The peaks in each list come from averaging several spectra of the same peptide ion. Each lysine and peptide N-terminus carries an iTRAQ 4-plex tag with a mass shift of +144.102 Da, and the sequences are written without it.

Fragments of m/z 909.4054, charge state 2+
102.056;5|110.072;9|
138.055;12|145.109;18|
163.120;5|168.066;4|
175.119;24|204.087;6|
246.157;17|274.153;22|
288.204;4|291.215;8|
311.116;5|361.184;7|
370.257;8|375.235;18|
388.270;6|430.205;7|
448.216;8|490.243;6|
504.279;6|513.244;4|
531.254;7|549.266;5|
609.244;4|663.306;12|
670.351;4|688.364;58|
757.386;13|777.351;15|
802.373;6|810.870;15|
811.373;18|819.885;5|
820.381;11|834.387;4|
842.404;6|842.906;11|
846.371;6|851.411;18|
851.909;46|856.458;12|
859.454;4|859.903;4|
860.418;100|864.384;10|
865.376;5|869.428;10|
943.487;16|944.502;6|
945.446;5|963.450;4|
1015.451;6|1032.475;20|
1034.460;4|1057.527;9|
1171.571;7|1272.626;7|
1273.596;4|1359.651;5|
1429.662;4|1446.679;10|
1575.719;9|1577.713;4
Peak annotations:
175.119  y1+ +R
288.204  y2+ +L
375.235  y3+ +S
504.279  y4+ +E
688.364  y6+ +PS
274.153  b1+ +E
361.184  b2+ +S
448.216  b3+ +S
549.266  b4+ +T
663.306  b5+ +N
777.351  b6+ +N
864.384  b7+ +S
963.450  b8+ +V
670.351  y6-H2O+
757.386  y7-H3PO4+
856.458  y8-H3PO4+
943.487  y9-H3PO4+
1057.527  y10-H3PO4+
1171.571  y11-H3PO4+
1272.626  y12-H3PO4+
1359.651  y13-H3PO4+
1446.679  y14-H3PO4+
430.205  b3-H2O+
531.254  b4-H2O+
846.371  b7-H2O+
945.446  b8-H2O+
1032.475  b9-H3PO4+
246.157  a1+
860.418  parent-H3PO4++
102.056  imm E
145.109  tag ion
865.376  b7+ M+1
944.502  y9-H3PO4+ M+1
Match: ESSTNNSVS[+79.9663]PSESLR
Certainty: secure, 98%
Chemical formula: C66[13C]3H117N21[15N]O33P | Calculated monoisotopic mass: 1816.7962 Da | Cleavages seen: 13 of 14 | Protein: Transducin-like enhancer protein 3 (Tle3, Q08122) | Protein positions: 195-209 | Taxon: Mus musculus

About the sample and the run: Biological source: Mus musculus. Fragmentation was carried out by HCD.